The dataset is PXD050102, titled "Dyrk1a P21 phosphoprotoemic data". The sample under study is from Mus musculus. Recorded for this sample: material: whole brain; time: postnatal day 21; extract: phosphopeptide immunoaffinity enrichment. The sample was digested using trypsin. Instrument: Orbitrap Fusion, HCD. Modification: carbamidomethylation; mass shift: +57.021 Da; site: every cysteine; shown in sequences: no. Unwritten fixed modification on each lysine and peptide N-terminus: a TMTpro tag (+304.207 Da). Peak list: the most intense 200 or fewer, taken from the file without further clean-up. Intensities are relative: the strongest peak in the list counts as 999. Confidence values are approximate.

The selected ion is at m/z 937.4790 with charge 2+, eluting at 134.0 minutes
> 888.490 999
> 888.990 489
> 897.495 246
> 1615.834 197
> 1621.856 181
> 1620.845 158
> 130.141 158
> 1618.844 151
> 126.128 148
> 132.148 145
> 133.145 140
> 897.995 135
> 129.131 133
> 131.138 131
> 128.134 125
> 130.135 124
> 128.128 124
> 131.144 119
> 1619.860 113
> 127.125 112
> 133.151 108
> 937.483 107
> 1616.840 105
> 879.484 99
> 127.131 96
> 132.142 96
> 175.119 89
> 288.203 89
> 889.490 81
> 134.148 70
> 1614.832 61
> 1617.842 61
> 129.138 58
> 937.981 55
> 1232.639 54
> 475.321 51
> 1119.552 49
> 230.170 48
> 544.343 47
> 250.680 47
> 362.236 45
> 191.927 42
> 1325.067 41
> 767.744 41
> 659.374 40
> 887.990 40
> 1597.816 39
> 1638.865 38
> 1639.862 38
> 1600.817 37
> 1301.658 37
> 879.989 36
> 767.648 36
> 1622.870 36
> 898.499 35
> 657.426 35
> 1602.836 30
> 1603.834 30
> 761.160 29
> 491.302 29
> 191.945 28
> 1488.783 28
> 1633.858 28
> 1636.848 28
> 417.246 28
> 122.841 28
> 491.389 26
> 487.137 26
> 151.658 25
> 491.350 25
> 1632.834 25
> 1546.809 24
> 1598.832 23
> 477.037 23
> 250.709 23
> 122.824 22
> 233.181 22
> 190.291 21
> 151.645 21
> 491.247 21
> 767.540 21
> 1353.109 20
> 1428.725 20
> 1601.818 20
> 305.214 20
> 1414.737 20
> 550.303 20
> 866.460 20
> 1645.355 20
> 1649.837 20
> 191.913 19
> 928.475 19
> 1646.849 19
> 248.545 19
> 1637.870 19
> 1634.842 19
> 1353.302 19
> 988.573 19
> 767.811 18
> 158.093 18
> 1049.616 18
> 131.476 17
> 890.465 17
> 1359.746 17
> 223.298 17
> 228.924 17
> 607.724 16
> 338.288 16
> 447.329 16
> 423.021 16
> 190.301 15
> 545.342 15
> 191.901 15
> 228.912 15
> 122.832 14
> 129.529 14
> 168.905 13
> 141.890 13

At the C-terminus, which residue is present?
That is arginine (R).

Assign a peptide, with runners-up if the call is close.
GLS[Phospho]LTETELEELR, high

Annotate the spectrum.
175.119 -> y1; 288.203 -> y2; 417.246 -> y3; 659.374 -> y5; 1119.552 -> y9; 1232.639 -> y10; 362.236 -> b1; 475.321 -> b2; 158.093 -> y1-17; 1301.658 -> y11-98; 1414.737 -> y12-98; 544.343 -> b3-98; 657.426 -> b4-98; 988.573 -> b7-98; 1359.746 -> b10-98; 1488.783 -> b11-98; 447.329 -> a2; 888.490 -> precursor-98(2+); 928.475 -> precursor-18(2+); 937.483 -> precursor(2+); 305.214 -> whole tag; 126.128 -> reporter ion; 127.125 -> reporter ion; 127.131 -> reporter ion; 128.128 -> reporter ion; 128.134 -> reporter ion; 129.131 -> reporter ion; 129.138 -> reporter ion; 130.135 -> reporter ion; 130.141 -> reporter ion; 131.138 -> reporter ion; 131.144 -> reporter ion; 132.142 -> reporter ion; 132.148 -> reporter ion; 133.145 -> reporter ion; 133.151 -> reporter ion; 134.148 -> reporter ion; 545.342 -> b3-98+i; 888.990 -> precursor-98(2+)+i; 889.490 -> precursor-98(2+)+2i; 937.981 -> precursor(2+)+i

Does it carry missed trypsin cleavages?
None present.

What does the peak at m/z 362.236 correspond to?
m/z 362.236 is identified as b1, representing the first residue (G), charge 1+.